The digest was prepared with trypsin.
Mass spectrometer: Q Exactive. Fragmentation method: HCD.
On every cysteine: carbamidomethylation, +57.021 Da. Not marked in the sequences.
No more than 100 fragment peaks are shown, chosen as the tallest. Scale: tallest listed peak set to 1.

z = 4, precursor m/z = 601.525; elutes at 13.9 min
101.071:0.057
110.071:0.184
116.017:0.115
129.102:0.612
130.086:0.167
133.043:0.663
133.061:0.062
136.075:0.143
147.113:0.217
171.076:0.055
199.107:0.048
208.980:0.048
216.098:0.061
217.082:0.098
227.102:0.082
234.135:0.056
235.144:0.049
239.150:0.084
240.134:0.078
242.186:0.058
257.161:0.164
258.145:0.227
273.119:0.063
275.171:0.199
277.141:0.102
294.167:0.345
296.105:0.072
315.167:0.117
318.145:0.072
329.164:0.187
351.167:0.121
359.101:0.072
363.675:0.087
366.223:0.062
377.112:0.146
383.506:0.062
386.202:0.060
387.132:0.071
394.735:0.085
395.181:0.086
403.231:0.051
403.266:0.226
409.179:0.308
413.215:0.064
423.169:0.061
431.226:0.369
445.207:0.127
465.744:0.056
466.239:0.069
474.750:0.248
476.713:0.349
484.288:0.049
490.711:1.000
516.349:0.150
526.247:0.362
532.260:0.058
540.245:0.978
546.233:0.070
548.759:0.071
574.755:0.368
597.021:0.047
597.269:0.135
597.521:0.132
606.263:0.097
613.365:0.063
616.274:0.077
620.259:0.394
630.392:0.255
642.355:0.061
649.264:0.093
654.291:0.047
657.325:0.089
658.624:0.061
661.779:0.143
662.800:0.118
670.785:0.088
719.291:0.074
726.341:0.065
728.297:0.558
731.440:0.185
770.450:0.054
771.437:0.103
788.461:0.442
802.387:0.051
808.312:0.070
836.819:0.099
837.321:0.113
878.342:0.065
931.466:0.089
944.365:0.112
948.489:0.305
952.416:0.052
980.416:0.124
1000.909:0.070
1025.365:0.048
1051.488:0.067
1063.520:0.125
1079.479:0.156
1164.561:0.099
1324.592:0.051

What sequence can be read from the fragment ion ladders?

Taking the precursor at m/z 601.525 with its charge of 4+, we get a neutral mass of 2402.071 Da.

y ions: C-terminus first, starting mass water plus a proton (19.018):
y1 147.113: +128.095 = K
y2 275.171: +128.058 = Q
y3 403.266: +128.095 = K
y4 516.349: +113.083 = L/I
y5 630.392: +114.043 = N
y6 731.440: +101.048 = T
y7 788.461: +57.021 = G
y8 948.489: +160.028 = C(+57.02)
y9 1063.520: +115.031 = D
y10 1164.561: +101.041 = T
y11 1324.592: +160.031 = C(+57.02)
MH+ - last y ion: 1078.49 = a gap (residues unknown)

With a proton (1.007) as the starting point, the b ladder from the N-terminus reads:
b2 294.167: +293.160 = a gap, perhaps H + R
b3 431.226: +137.059 = H
b5 657.325: +226.099 = a gap, perhaps E + P
b7 980.416: +323.091 = a gap, perhaps C(+57.02) + Y
b8 1079.479: +99.063 = V

Combined: {293.160}H{226.099}{323.091}VCTDCGTNLKQK. These steps give only the mass of each gap. Read L as L or I.

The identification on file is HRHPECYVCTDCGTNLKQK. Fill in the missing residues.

- HR: calculated 293.160, observed 293.160
- PE: calculated 226.095, observed 226.099
- C[+57.0215]Y: calculated 323.094, observed 323.091
Total: 2402.068 Da calculated, 2402.071 Da from the precursor.

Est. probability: 99%
Assignments: immonium Q (101.07), immonium H (110.07), y1-H2O (129.10), y1-NH3 (130.09), immonium C(cam) (133.04), immonium Y (136.08), y1 (147.11), internal PE-CO (199.11), internal TN (216.10), internal TD (217.08), internal PE (227.10), internal LK (242.19), y2-H2O (257.16), y2-NH3 (258.15), b6+++ (273.12), y2 (275.17), b2-NH3 (277.14), b2 (294.17), b5++ (329.16), internal CTD-H2O (359.10), y6++ (366.22), internal CTD (377.11), internal GTNL (386.20), internal PEC (387.13), y7++ (394.74), a3 (403.23), y3 (403.27), b6++ (409.18), b3-H2O (413.22), internal CYV (423.17), b3 (431.23), y8-H2O++ (465.74), y8-NH3++ (466.24), y8++ (474.75), internal NLKQ (484.29), b7++ (490.71), y4 (516.35), y9++ (532.26), b8++ (540.25), precursor-H2O++++ (597.02), precursor-NH3++++ (597.27), precursor-NH3++++ 13C (597.52), y5-NH3 (613.37), b9++ (620.26), y5 (630.39), internal PECYV (649.26), y11-NH3++ (654.29), b5 (657.33), b10-H2O++ (661.78), y11++ (662.80), b10++ (670.79), b11-H2O++ (719.29), b11++ (728.30), y6 (731.44), y7-H2O (770.45), y7-NH3 (771.44), y7 (788.46), b12++ (808.31), b13++ (836.82), b13++ 13C (837.32), b14-H2O++ (878.34), y8-NH3 (931.47), b15++ (944.37), y8 (948.49), a7 (952.42), b7 (980.42), b16++ (1000.91), a8 (1051.49), y9 (1063.52), b8 (1079.48), y10 (1164.56), y11 (1324.59)